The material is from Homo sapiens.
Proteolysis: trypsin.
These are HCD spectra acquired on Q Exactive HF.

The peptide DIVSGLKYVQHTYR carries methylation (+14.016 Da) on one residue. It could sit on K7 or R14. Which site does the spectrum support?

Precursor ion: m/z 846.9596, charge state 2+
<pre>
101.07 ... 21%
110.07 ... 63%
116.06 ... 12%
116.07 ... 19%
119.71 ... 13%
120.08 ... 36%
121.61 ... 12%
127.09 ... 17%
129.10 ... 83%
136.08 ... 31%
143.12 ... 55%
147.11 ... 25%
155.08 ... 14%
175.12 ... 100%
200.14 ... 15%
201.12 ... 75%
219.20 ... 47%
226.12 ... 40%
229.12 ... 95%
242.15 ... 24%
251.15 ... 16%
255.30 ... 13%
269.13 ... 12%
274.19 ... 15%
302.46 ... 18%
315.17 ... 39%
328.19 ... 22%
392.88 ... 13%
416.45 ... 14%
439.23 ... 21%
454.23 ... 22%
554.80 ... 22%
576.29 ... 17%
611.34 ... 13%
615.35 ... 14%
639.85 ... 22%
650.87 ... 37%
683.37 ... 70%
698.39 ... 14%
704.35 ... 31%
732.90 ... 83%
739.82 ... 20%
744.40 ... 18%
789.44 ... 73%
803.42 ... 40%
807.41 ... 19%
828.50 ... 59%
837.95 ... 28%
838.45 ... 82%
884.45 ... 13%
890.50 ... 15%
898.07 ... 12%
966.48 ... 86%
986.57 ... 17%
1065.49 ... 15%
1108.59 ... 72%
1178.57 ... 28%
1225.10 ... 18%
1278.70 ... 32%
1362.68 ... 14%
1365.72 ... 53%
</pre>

K7 bears the modification, and the peptide is DIVSGLK(me)YVQHTYR. What is seen for y1 at 175.12, y6 at 803.42 and y7 at 966.48 fits K7 and does not fit R14.

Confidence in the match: fairly confident, 90%
Fragment ions:
imm. Q	101.07
imm. H	110.07
imm. Y	136.08
y1	175.12
a2	201.12
b2	229.12
b3	328.19
y3	439.23
b5-H2O	454.23
y8^2	554.80
y4	576.29
y9^2	611.34
y10^2	639.85
y11^2	683.37
y5	704.35
y12^2	732.90
y13^2	789.44
y6	803.42
precursor-H2O^2	837.95
precursor-NH3^2	838.45
b8	890.50
y7	966.48
y8	1108.59
y10	1278.70
y11	1365.72